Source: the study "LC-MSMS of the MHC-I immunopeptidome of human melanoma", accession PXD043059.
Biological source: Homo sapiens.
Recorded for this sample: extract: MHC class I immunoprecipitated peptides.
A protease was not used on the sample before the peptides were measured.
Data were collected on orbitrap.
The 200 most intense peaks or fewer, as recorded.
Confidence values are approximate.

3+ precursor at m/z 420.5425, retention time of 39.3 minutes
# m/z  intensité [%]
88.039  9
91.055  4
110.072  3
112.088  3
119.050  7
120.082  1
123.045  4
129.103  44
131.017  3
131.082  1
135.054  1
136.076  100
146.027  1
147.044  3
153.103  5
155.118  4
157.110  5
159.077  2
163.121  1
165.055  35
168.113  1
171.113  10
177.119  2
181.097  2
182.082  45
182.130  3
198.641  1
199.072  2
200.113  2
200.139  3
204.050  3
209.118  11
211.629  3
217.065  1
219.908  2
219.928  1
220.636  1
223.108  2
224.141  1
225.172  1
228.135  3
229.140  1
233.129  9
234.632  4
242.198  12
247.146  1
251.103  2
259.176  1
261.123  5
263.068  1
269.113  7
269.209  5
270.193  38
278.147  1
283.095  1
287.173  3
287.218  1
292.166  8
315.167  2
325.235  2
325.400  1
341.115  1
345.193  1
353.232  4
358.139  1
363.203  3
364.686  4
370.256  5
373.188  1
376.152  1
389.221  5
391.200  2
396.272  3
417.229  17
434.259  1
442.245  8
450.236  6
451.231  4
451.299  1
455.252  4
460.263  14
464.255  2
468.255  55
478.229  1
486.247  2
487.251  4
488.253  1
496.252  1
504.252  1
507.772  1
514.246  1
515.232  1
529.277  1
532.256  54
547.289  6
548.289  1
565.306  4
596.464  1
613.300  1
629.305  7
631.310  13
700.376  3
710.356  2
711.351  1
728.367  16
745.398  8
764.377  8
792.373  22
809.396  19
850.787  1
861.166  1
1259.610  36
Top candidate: RIM[Oxidation]DPYKASY
Estimated probability: 99%
Matched intensity: 66%
Cleavages seen: 7 of 9
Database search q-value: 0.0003
Neutral mass: 1258.606 Da
Assigned peaks: 88.039 immonium D; 112.088 immonium R-NH3; 131.082 int. AS-CO; 136.076 immonium Y; 159.077 int. AS; 182.082 y1; 200.113 b3-H2O²⁺; 200.139 int. KA; 209.118 b3²⁺; 233.129 int. PY-CO; 242.198 a2; 251.103 y2-H2O; 261.123 int. PY; 263.068 int. M[Oxidation]D; 269.113 y2; 270.193 b2; 287.173 int. KAS; 292.166 int. YK; 353.232 b3-CH4SO; 363.203 int. YKA; 364.686 y6²⁺; 376.152 int. IM[Oxidation]D; 389.221 int. PYK; 417.229 b3; 450.236 y4-H2O; 468.255 b4-CH4SO; 487.251 b8-H2O²⁺; 496.252 b8²⁺; 514.246 b4-H2O; 515.232 b4-NH3; 532.256 b4; 547.289 int. PYKAS; 548.289 int. PYKAS isotope; 613.300 y5-H2O; 629.305 b5; 631.310 y5; 710.356 y6-H2O; 728.367 y6; 764.377 a6; 792.373 b6; 1259.610 precursor